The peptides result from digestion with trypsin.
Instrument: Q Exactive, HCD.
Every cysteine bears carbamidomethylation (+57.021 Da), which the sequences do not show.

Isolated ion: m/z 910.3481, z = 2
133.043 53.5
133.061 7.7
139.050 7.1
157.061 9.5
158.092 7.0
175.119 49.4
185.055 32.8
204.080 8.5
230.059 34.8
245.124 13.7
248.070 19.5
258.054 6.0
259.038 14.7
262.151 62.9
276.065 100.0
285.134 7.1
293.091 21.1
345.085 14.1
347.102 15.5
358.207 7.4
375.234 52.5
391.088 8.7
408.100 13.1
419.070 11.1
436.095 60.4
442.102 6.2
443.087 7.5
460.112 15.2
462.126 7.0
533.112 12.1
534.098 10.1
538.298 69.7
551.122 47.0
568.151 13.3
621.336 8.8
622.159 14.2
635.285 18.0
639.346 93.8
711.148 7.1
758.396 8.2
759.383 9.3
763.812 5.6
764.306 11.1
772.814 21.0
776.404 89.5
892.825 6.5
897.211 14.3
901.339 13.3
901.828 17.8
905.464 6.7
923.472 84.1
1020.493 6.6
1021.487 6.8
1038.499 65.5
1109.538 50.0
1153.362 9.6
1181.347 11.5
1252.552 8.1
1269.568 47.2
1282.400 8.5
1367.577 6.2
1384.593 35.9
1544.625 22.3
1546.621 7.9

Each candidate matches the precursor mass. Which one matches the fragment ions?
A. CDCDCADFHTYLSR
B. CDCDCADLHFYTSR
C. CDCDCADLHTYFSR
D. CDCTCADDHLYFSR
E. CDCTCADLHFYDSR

Option A.

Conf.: 0.99
Labelled peaks: 133.043 = a1; 158.092 = y1-NH3; 175.119 = y1; 245.124 = y2-NH3; 248.070 = a2; 258.054 = b2-H2O; 262.151 = y2; 276.065 = b2; 285.134 = FH internal; 347.102 = DCA internal; 358.207 = y3-NH3; 375.234 = y3; 391.088 = DCD internal; 408.100 = a3; 436.095 = b3; 462.126 = DCAD internal; 533.112 = b4-H2O; 538.298 = y4; 551.122 = b4; 621.336 = y5-H2O; 635.285 = y10++; 639.346 = y5; 711.148 = b5; 758.396 = y6-H2O; 759.383 = y6-NH3; 763.812 = y12-H2O++; 764.306 = y12-NH3++; 772.814 = y12++; 776.404 = y6; 897.211 = b7; 901.339 = prec-H2O++; 901.828 = prec-NH3++; 905.464 = y7-H2O; 923.472 = y7; 1020.493 = y8-H2O; 1038.499 = y8; 1109.538 = y9; 1181.347 = b9; 1269.568 = y10; 1282.400 = b10; 1367.577 = y11-NH3; 1384.593 = y11; 1544.625 = y12